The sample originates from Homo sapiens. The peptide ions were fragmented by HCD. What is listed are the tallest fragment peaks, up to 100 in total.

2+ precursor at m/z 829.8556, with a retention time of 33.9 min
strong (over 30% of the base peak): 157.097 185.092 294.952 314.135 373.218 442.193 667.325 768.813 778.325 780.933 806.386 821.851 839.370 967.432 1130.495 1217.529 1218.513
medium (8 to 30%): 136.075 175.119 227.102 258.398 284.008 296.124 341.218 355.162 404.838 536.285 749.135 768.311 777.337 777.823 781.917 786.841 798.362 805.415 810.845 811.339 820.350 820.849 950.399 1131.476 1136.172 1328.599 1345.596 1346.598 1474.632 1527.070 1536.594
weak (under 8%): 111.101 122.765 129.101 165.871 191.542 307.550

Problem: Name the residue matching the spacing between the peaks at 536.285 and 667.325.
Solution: The separation is 131.040, consistent with methionine (M) at residue mass 131.040.

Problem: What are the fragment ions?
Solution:
136.075 → immonium Y
157.097 → a2
175.119 → y1
185.092 → b2
227.102 → int PE
296.124 → b3-H2O
314.135 → b3
355.162 → int PEQ
373.218 → y3
442.193 → b4
536.285 → y4
667.325 → y5
777.337 → y13-H2O^2
777.823 → y13-NH3^2
820.350 → b7
820.849 → prec-H2O^2
839.370 → y7
950.399 → y8-NH3
967.432 → y8
1130.495 → y9
1217.529 → y10
1345.596 → y11
1346.598 → y11 iso1
1474.632 → y12

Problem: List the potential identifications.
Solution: SPEQSYQGDMYPTR (99%)

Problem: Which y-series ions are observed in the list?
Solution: y1, y3, y4, y5, y7, y8, y9, y10, y11 and y12.

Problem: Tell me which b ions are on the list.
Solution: b2, b3, b4 and b7.